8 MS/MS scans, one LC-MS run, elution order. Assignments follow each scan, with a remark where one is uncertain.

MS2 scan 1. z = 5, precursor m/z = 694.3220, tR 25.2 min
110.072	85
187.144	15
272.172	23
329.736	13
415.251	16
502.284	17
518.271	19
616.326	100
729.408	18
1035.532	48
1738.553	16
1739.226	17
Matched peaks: [(616.326, "b4"), (110.072, "immonium H"), (1035.532, "y9"), (272.172, "y2"), (518.271, "y9^2+"), (729.408, "b5"), (502.284, "b3"), (415.251, "b2")]
Proposed sequence: [TMT6plex]-ANSNLT[Phospho]LTDTEHENTETDHPSSLQNHPR
Certainty: very low, 25%
Competing matches: [TMT6plex]-ANSNLTLTDTEHENTET[Phospho]DHPSSLQNHPR - very low, 10%; [TMT6plex]-ANSNLTLTDT[Phospho]EHENTETDHPSSLQNHPR - very low, 10%; [TMT6plex]-ANSNLTLTDTEHENT[Phospho]ETDHPSSLQNHPR - very low, 5%
Positional isomers that this scan does not fully resolve.

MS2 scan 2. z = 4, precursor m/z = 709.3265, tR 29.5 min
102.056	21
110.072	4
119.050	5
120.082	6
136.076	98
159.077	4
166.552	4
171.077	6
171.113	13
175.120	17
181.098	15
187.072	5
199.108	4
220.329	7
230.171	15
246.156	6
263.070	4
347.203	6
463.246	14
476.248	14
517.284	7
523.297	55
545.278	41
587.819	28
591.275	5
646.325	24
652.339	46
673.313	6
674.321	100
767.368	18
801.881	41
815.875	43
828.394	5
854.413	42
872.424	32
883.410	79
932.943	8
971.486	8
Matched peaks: [(674.321, "b4"), (136.076, "immonium Y"), (883.410, "y13-H3PO4^2+"), (523.297, "y7^2+"), (652.339, "y9^2+"), (854.413, "b6-H2O"), (545.278, "b3"), (801.881, "y12-H3PO4^2+"), (872.424, "b6"), (587.819, "y8^2+"), (646.325, "a4"), (102.056, "immonium E"), (767.368, "y11^2+"), (175.120, "y1"), (230.171, "intact tag"), (181.098, "internal PT-H2O"), (476.248, "y4"), (171.113, "internal PT-CO"), (932.943, "y14-H3PO4^2+"), (971.486, "b7"), (517.284, "a3"), (246.156, "y2"), (347.203, "y3"), (591.275, "y5"), (187.072, "internal GE"), (159.077, "internal GE-CO"), (199.108, "internal PT")]
Proposed sequence: [TMT6plex]-EGEEPTVYS[Phospho]DDEEPK[TMT6plex]DETAR
Certainty: very high, 99%
Competing matches: none in contention

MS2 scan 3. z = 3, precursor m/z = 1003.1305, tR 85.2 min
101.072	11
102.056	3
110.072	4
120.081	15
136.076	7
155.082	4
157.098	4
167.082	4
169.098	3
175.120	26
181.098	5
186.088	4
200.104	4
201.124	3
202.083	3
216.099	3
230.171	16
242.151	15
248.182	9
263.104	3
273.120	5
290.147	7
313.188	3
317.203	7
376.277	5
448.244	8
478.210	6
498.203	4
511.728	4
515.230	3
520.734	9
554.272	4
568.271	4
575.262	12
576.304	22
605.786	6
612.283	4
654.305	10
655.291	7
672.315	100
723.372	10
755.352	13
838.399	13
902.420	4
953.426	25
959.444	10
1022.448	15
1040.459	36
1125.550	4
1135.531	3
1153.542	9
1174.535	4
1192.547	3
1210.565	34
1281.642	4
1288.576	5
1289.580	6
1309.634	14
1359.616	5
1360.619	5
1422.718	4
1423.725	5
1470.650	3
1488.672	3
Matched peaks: [(672.315, "y6"), (1040.459, "b7"), (1210.565, "b9"), (175.120, "y1"), (953.426, "b6"), (576.304, "b3"), (230.171, "intact tag"), (120.081, "immonium F"), (1022.448, "b7-H2O"), (242.151, "internal LQ"), (1309.634, "b10"), (838.399, "b5"), (755.352, "y7-H3PO4"), (575.262, "y5"), (101.072, "immonium Q"), (654.305, "y6-H2O"), (959.444, "y9-H3PO4"), (723.372, "b4"), (1153.542, "b8"), (448.244, "b2"), (655.291, "y6-NH3"), (290.147, "y2"), (317.203, "b1"), (478.210, "y4"), (1289.580, "y12-H3PO4 M+1"), (1288.576, "y12-H3PO4"), (1360.619, "y13-H3PO4 M+1"), (273.120, "y2-NH3"), (1359.616, "y13-H3PO4"), (1423.725, "b11 M+1"), (155.082, "internal PG"), (157.098, "internal GV"), (1422.718, "b11"), (1174.535, "y11-H3PO4"), (498.203, "internal PPGMD"), (1125.550, "a8"), (1281.642, "a10"), (186.088, "internal AN"), (200.104, "internal QA"), (902.420, "y8-H3PO4"), (263.104, "internal FD"), (202.083, "internal NS"), (1192.547, "b9-H2O"), (201.124, "internal SI"), (313.188, "internal LQA"), (216.099, "internal SQ"), (1135.531, "b8-H2O")]
Proposed sequence: [TMT6plex]-SMQFDDSIGVLQANSQGFT[Phospho]PPGMDR
Certainty: very high, 99%
Competing matches: none in contention

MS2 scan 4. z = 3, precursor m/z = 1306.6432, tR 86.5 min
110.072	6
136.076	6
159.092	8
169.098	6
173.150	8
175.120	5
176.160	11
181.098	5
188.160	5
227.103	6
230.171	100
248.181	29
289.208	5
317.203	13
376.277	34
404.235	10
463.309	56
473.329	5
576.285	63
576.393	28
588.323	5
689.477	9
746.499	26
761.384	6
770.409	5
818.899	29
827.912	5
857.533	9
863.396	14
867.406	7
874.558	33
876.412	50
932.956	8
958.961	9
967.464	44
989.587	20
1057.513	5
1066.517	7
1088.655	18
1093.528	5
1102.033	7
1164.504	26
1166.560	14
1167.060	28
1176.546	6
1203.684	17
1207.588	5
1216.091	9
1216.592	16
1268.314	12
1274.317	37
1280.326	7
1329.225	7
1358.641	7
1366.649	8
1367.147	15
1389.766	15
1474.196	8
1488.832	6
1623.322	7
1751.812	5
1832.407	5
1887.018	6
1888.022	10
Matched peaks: [(230.171, "intact tag"), (576.285, "b4"), (463.309, "y2"), (876.412, "b12^2+"), (967.464, "b14-H3PO4^2+"), (376.277, "y1"), (874.558, "y6"), (818.899, "b11^2+"), (576.393, "y3"), (1167.060, "b18-H3PO4^2+ M+1"), (746.499, "y5"), (1164.504, "b9"), (989.587, "y7"), (1088.655, "y8"), (1203.684, "y9"), (1216.592, "b19-H3PO4^2+ M+1"), (1389.766, "y10"), (1367.147, "b21-H3PO4^2+ M+1"), (863.396, "b7"), (1166.560, "b18-H3PO4^2+"), (317.203, "b1"), (1888.022, "y15 M+1"), (404.235, "b2"), (1216.091, "b19-H3PO4^2+"), (857.533, "y6-NH3"), (689.477, "y4"), (932.956, "b13^2+"), (1366.649, "b21-H3PO4^2+"), (159.092, "immonium W"), (867.406, "b12-H2O^2+"), (1102.033, "b17-H3PO4^2+"), (1066.517, "b16-H3PO4^2+"), (761.384, "b10^2+"), (1887.018, "y15"), (1488.832, "y11"), (588.323, "internal DK[TMT6plex]D"), (289.208, "a1"), (1751.812, "b12")]
Proposed sequence: [TMT6plex]-SSGDGTEWDK[TMT6plex]DDLS[Phospho]PTAEVWDVDQGLISK[TMT6plex]
Certainty: very high, 99%
Competing matches: none in contention

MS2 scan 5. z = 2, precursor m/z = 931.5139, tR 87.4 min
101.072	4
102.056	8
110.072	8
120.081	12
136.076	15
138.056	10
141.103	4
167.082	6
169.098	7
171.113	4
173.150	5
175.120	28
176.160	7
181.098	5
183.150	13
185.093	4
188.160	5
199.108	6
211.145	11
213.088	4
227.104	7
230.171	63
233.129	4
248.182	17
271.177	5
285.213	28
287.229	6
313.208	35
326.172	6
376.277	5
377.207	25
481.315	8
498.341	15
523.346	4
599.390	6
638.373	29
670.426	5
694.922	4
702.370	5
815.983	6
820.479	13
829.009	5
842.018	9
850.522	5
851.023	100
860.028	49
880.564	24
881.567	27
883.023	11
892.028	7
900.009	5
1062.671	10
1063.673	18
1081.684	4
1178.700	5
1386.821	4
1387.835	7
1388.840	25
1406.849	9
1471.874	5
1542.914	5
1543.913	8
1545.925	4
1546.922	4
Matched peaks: [(230.171, "intact tag"), (638.373, "b4-CH4SO"), (175.120, "y1"), (377.207, "b1"), (880.564, "y8"), (498.341, "y4"), (1062.671, "y10-H3PO4"), (481.315, "y4-NH3"), (1387.835, "y13-H3PO4"), (599.390, "y5"), (271.177, "y2-NH3"), (702.370, "b4"), (670.426, "y6"), (523.346, "b3-CH4SO")]
Proposed sequence: [TMT6plex]-M[Oxidation]PLDLS[Phospho]PLATPIIR
Certainty: very high, 99%
Competing matches: none in contention

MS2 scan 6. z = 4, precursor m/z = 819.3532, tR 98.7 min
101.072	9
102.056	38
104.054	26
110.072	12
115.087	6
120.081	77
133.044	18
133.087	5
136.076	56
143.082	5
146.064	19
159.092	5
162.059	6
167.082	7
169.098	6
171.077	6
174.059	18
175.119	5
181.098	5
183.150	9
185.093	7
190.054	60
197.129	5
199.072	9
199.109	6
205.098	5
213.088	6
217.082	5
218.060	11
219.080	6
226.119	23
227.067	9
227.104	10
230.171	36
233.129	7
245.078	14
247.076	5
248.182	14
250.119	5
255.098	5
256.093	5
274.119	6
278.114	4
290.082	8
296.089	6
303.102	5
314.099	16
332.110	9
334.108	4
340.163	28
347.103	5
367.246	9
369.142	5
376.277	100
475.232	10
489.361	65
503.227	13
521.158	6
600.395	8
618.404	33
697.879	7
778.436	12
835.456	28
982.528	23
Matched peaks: [(376.277, "y1"), (120.081, "immonium F"), (489.361, "y2"), (136.076, "immonium Y"), (102.056, "immonium E"), (230.171, "intact tag"), (618.404, "y3"), (835.456, "y5"), (340.163, "internal PQN"), (104.054, "immonium M"), (226.119, "internal PQ"), (982.528, "y6"), (146.064, "a1"), (174.059, "b1"), (133.044, "immonium C(cam)"), (314.099, "internal EDS-H2O"), (245.078, "internal ED"), (503.227, "internal PQNY"), (778.436, "y4"), (218.060, "internal GC[Carbamidomethyl]"), (101.072, "immonium Q"), (227.067, "internal ED-H2O"), (332.110, "internal EDS"), (367.246, "internal PLR"), (600.395, "y3-H2O"), (290.082, "internal C[Carbamidomethyl]E"), (219.080, "internal DM-CO"), (217.082, "internal ED-CO"), (250.119, "internal NY-CO"), (205.098, "internal FG"), (303.102, "b2"), (347.103, "internal GC[Carbamidomethyl]E"), (247.076, "internal DM"), (278.114, "internal NY")]
Proposed sequence: [Acetyl]-MEDSM[Oxidation]DMDMS[Phospho]PLRPQNYLFGC[Carbamidomethyl]ELK[TMT6plex]
Certainty: very low, 20%
Competing matches: [Acetyl]-MEDSMDMDM[Oxidation]S[Phospho]PLRPQNYLFGC[Carbamidomethyl]ELK[TMT6plex] - very low, 20%; [Acetyl]-MEDSMDM[Oxidation]DMS[Phospho]PLRPQNYLFGC[Carbamidomethyl]ELK[TMT6plex] - very low, 20%; [Acetyl]-M[Oxidation]EDSMDMDMS[Phospho]PLRPQNYLFGC[Carbamidomethyl]ELK[TMT6plex] - very low, 20%
Positional isomers that this scan does not fully resolve.

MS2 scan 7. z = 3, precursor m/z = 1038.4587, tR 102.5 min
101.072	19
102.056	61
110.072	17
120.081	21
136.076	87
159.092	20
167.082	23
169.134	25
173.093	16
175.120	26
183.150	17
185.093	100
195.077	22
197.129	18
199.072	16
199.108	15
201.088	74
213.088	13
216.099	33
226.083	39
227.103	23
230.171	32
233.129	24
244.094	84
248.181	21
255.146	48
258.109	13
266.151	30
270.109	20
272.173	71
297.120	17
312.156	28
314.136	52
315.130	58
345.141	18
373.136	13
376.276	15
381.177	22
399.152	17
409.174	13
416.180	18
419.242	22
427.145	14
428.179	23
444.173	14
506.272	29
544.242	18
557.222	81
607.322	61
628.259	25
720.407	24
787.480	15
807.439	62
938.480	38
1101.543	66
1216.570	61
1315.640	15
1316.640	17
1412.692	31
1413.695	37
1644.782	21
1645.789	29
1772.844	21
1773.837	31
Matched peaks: [(185.093, "b2"), (136.076, "immonium Y"), (244.094, "internal EN"), (557.222, "b5"), (201.088, "internal AE"), (272.173, "y2"), (1101.543, "y9"), (807.439, "y7"), (1216.570, "y10"), (607.322, "y5"), (102.056, "immonium E"), (315.130, "internal AEN"), (314.136, "b3"), (255.146, "y2-NH3"), (226.083, "internal EN-H2O"), (938.480, "y8"), (1413.695, "y12 M+1"), (216.099, "internal SQ"), (1412.692, "y12"), (1773.837, "y16-H3PO4 M+1"), (506.272, "y4"), (1645.789, "y14-H3PO4 M+1"), (312.156, "internal PVD"), (175.120, "y1"), (628.259, "b6"), (169.134, "internal PV-CO"), (720.407, "y6"), (167.082, "b2-H2O"), (428.179, "b4"), (419.242, "y3"), (120.081, "immonium F"), (1644.782, "y14-H3PO4"), (1772.844, "y16-H3PO4"), (101.072, "immonium Q"), (416.180, "internal EASQ"), (197.129, "internal PV"), (345.141, "internal SQE"), (1316.640, "y11 M+1"), (297.120, "internal AEN-H2O"), (173.093, "internal AE-CO"), (1315.640, "y11"), (444.173, "internal AENE"), (258.109, "internal QE"), (373.136, "internal ENE")]
Proposed sequence: [Acetyl]-AAENEASQESALGAYS[Phospho]PVDYMSITSFPR
Certainty: moderate, 75%
Competing matches: [Acetyl]-AAENEAS[Phospho]QESALGAYSPVDYMSITSFPR - very low, 10%; [Acetyl]-AAENEASQES[Phospho]ALGAYSPVDYMSITSFPR - very low, 10%
Positional isomers that this scan does not fully resolve.

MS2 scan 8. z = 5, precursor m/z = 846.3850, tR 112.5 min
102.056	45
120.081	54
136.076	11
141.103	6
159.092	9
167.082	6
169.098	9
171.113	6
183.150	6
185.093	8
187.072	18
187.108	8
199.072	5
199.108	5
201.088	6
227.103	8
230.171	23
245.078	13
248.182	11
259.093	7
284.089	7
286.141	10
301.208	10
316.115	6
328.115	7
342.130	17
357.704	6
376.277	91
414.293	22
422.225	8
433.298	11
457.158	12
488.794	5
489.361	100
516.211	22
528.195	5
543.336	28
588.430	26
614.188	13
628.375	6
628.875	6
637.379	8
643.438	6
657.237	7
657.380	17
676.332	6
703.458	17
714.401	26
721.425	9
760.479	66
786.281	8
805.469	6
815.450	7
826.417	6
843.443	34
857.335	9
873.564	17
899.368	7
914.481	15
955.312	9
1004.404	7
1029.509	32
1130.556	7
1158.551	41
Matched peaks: [(489.361, "y2"), (376.277, "y1"), (760.479, "y5"), (120.081, "immonium F"), (102.056, "immonium E"), (1158.551, "b9"), (843.443, "b6"), (1029.509, "b8"), (543.336, "b3"), (714.401, "b5"), (588.430, "y3"), (230.171, "intact tag"), (414.293, "b2"), (187.072, "internal GE"), (342.130, "internal DEP"), (873.564, "y6"), (657.380, "b4"), (703.458, "y4"), (914.481, "b7"), (245.078, "internal DE"), (457.158, "internal DPED"), (286.141, "internal LGD"), (301.208, "b1"), (169.098, "internal VS-H2O"), (187.108, "internal VS"), (227.103, "internal EP"), (259.093, "internal EE"), (815.450, "a6"), (1130.556, "a9"), (826.417, "b6-NH3"), (316.115, "internal EAD"), (171.113, "internal LG"), (201.088, "internal EA"), (199.108, "internal EP-CO")]
Proposed sequence: [TMT6plex]-ALENGEADEPS[Phospho]FS[Phospho]DPEDFVDDVSEEELLGDVLK[TMT6plex]
Certainty: low, 40%
Competing matches: [TMT6plex]-ALENGEADEPS[Phospho]FSDPEDFVDDVS[Phospho]EEELLGDVLK[TMT6plex] - very low, 25%; [TMT6plex]-ALENGEADEPSFS[Phospho]DPEDFVDDVS[Phospho]EEELLGDVLK[TMT6plex] - very low, 20%
Positional isomers that this scan does not fully resolve.

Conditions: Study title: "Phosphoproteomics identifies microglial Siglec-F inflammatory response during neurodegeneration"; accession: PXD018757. The analysed material came from Mus musculus. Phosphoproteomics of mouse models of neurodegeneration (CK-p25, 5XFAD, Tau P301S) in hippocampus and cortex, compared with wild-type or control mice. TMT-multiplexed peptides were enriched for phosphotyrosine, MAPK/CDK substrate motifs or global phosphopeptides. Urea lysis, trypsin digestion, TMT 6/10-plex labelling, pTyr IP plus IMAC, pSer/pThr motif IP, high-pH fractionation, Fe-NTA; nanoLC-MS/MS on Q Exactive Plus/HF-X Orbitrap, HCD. enzyme=trypsin. The spectra were recorded with HCD fragmentation.